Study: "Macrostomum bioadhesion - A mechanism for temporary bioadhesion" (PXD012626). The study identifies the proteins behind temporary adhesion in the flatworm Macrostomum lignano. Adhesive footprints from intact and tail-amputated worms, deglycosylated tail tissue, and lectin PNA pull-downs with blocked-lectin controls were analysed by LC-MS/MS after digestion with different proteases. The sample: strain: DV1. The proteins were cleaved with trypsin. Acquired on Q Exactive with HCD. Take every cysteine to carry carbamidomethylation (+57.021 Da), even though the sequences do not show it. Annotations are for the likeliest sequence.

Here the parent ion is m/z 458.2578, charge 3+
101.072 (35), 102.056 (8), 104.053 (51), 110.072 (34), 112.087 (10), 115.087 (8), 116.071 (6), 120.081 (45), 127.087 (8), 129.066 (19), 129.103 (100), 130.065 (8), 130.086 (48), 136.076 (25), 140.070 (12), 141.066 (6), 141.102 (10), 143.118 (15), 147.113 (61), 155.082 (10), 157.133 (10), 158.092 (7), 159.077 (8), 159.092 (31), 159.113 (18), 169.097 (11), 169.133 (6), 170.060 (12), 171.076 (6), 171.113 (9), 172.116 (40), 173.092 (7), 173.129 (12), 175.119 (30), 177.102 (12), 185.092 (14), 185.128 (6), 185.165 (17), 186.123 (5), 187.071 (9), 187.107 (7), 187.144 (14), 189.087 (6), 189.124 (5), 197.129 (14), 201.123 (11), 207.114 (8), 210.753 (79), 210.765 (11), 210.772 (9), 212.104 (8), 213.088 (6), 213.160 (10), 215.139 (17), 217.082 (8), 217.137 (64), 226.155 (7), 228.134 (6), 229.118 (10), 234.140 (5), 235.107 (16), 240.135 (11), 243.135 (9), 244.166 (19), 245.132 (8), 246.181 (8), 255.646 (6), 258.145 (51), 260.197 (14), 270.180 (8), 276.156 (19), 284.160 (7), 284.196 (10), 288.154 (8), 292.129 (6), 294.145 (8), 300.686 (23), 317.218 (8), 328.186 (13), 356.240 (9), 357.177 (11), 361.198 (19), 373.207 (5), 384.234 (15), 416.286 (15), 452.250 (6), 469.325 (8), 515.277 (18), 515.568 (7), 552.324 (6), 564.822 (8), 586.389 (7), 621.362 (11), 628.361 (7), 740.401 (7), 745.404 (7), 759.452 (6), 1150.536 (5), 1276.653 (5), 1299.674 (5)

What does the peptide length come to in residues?
Its length is 12 residues.

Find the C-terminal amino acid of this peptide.
Lysine, symbol K.

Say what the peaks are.
147.113 -> y(1) +K | 276.156 -> y(2) +E | 745.404 -> y(7) | 373.207 -> y(7)^2+ | 564.822 -> y(10)^2+ +NRI | 621.362 -> y(11)^2+ +L | 245.132 -> b(2) +ML | 515.277 -> b(4) +NR | 258.145 -> b(4)^2+ | 628.361 -> b(5) +I | 129.103 -> y(1)-H2O | 130.086 -> y(1)-NH3 | 217.137 -> a(2) | 357.177 -> int. PAST | 384.234 -> int. LNR | 102.056 -> imm(E) | 104.053 -> imm(M) | 112.087 -> imm(R-NH3)

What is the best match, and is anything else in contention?
MLNRIPASTIEK [good]

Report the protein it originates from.
Vacuolar proton pump subunit B (BOX15_Mlig034546g1, A0A267F2C3), residues 473 to 484 (other genes whose proteins hold it: 2).

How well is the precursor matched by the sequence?
The m/z should be 458.2588 in theory, so the error is -2.1 ppm.

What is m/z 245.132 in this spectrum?
For m/z 245.132, the assignment is b(2): the first 2 residues (ML), charge 1+.

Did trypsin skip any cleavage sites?
Count: 1. Location: after R4.